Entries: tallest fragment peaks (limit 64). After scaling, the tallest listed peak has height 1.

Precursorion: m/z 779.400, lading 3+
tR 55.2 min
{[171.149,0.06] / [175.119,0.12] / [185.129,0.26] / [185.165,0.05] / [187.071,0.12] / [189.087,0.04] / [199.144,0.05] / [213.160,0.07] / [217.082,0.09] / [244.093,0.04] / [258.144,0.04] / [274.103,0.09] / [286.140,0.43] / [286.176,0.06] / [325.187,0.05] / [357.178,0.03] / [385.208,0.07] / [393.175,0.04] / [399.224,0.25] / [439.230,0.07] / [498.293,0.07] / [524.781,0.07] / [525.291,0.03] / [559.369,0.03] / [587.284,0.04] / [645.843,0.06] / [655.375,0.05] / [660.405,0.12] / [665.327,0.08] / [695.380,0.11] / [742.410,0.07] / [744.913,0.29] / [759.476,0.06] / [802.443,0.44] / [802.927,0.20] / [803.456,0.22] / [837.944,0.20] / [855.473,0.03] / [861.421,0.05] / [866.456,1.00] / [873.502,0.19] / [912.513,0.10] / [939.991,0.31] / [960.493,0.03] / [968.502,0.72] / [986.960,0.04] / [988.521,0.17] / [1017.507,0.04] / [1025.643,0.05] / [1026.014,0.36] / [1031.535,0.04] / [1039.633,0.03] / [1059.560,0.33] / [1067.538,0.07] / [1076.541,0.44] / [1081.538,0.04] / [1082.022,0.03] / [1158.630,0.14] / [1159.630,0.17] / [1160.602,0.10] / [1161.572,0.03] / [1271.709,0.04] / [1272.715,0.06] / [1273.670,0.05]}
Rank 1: ALTDGFGADVVIEAVGRPETYR
Estimated probability: 99%
Mods: none; Chemical formula: C103H162N28O34; Monoisotopic mass: 2335.1808 Da; Matched intensity: 63%; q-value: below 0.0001; Species: Frankia alni
Identified fragments:
866.456,y16++
968.502,y18++
1076.541,y20++
286.140,internal ADV
1026.014,y19++
939.991,y17++
744.913,y13++
185.129,b2
837.944,y15++
175.119,y1
187.071,internal AD
695.380,y12++
274.103,internal TDG
217.082,internal TD
665.327,y5
1067.538,y20-H2O++
524.781,y9++
385.208,internal ADVV
213.160,internal VI
439.230,y3
645.843,y11++
286.176,b3
171.149,internal VV-CO
861.421,y7-NH3
199.144,internal VV
185.165,internal VI-CO
244.093,internal GAD
189.087,internal TD-CO
1017.507,y19-NH3++
1031.535,y9-NH3
587.284,b6-H2O
1081.538,b21++
357.178,internal EAVG
960.493,y8-NH3

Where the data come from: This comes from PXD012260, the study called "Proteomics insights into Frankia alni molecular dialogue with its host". Species sampled: Frankia alni ACN14a. Sample details: strain: ACN14a. The protease here was trypsin. The data come from Q Exactive.